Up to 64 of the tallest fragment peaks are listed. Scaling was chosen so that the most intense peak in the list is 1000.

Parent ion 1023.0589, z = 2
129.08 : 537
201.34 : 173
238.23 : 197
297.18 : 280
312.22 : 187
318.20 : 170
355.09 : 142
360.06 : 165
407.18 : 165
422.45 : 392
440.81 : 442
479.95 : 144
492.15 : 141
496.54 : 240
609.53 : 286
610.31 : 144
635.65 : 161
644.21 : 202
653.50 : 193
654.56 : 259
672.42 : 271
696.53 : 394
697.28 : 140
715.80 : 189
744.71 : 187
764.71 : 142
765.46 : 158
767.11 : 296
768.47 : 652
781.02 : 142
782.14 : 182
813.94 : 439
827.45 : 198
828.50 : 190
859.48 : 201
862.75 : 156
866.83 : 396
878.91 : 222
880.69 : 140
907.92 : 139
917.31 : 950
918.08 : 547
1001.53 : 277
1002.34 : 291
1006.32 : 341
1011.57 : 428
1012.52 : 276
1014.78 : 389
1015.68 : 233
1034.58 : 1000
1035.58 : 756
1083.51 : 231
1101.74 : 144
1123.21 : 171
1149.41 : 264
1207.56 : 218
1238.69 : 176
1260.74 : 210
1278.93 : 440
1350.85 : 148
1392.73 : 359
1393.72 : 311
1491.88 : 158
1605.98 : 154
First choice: IVKVNVDENPGIASTYGIR 99%
Modifications: none; Molecular formula: C90H149N25O29; Precursor mass error: +3.9 ppm; Backbone bonds with an ion: 9 of 18; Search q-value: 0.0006; Measured neutral mass: 2044.103 Da; Residues whose order the peaks leave open: I1-V2, K3-V4, E8-N9, P10-I12, T15-R19
Peak identities: 609.53: y5, 696.53: y6, 1034.58: y10, 1392.73: y13, 1491.88: y14, 1605.98: y15, 917.31: y17²⁺, 653.50: b6, 768.47: b7, 1011.57: b9, 1278.93: b12, 422.45: b4-H2O, 635.65: b6-H2O, 880.69: y8 or b8-NH3, 1260.74: b12-H2O or y12-NH3, 1012.52: b9 M+1, 1035.58: y10 M+1, 1393.72: y13 M+1

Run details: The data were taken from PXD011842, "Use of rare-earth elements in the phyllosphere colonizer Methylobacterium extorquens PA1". The sample was obtained from Methylorubrum extorquens PA1. Sample conditions: strain: PA1; material: bacterial cells. The digestion used trypsin. Precursors were fragmented using HCD; instrument: Orbitrap Fusion. Fragment tolerance: 0.5 m/z.